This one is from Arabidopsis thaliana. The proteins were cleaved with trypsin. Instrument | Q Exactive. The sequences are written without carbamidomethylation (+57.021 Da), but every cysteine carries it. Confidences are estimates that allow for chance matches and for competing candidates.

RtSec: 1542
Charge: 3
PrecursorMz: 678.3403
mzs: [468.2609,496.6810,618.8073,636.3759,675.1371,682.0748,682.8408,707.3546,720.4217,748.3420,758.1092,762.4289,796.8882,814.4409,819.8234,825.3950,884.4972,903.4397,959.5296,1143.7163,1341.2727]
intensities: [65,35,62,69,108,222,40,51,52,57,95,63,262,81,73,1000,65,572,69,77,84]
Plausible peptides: {"GAVGVGPMQWDERVAAYAR": "90%"}
Elemental formula: C89H137N27O26S
Error: +2.1 ppm
Explained intensity: 62%
Cleavages seen: 6 of 18
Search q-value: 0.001
Order not shown by the fragments: G1-V3, G4-V5, P7-M8, W10-D11, E12-R19
Fragment assignments: 468.2609 y8++, 618.8073 y10++, 682.8408 y11++, 796.8882 y13++, 825.3950 y14++, 903.4397 y16++